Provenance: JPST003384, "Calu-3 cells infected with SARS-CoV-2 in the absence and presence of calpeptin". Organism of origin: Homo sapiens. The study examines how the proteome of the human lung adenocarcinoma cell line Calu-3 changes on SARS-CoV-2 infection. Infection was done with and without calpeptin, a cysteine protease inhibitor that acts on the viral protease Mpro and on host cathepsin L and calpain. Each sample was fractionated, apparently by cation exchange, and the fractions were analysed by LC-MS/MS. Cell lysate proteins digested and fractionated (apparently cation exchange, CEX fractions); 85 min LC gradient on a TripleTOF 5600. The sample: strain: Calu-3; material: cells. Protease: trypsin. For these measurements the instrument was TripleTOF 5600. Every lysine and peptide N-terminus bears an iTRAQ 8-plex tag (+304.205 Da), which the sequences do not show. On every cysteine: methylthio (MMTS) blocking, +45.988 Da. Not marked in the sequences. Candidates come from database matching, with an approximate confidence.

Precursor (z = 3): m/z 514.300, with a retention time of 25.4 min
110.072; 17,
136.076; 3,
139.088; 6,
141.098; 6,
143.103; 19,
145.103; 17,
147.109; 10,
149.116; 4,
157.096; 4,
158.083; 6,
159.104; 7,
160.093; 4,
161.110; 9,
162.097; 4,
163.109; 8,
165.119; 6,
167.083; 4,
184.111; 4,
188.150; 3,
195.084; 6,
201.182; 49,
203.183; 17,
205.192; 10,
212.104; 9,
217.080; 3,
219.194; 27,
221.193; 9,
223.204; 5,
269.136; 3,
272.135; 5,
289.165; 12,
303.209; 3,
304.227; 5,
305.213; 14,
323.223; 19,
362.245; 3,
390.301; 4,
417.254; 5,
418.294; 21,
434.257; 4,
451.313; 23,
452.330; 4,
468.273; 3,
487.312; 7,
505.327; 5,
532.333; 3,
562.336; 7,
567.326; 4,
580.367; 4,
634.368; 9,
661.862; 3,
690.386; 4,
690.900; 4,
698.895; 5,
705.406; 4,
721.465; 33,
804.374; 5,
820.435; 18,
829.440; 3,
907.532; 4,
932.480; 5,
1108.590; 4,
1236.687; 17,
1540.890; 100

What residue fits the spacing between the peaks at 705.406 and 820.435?
With a residue mass of 115.027, aspartate (D) matches the gap of 115.029.

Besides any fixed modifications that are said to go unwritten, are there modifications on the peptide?
No modification to report.

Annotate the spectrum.
451.313: y1 +K
721.465: y3 +NR
907.532: y5 +AD
418.294: b1 +L
505.327: b2 +S
634.368: b3 +E
705.406: b4 +A
820.435: b5 +D
487.312: b2-H2O
390.301: a1
1540.890: p
305.213: cleaved tag

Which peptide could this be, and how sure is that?
LSEADNRK, firm, 98%

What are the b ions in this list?
b1, b2, b3, b4 and b5.

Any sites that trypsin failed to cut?
Number missed: 1, directly after R7.